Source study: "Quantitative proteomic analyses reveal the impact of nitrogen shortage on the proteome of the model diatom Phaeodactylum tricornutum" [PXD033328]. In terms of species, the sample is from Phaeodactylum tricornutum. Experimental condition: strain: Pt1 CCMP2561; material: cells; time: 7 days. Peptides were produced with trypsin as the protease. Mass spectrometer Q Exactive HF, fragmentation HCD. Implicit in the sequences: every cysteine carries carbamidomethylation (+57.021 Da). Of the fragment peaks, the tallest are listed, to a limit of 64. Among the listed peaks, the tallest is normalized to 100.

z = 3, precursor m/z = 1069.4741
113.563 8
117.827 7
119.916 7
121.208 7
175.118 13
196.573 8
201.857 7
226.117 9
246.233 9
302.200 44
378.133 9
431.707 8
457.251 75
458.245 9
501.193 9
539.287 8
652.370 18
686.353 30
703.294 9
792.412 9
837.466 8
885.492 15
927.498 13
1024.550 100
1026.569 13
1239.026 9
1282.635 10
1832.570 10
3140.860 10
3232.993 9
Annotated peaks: y1 at 175.118 | y4 at 457.251 | y6 at 686.353 | y9 at 927.498 | y10 at 1024.550 | y12 at 1282.635 | int. QP at 226.117 | int. TM[Oxidation]E at 378.133 | int. PVTM[Oxidation]EE at 703.294
Possible peptides: {"[Acetyl]-TDNEYDKAEENEPVTM[Oxidation]EEPGAITQPNAR": "about even"}
Precursor neutral mass: 3205.400 Da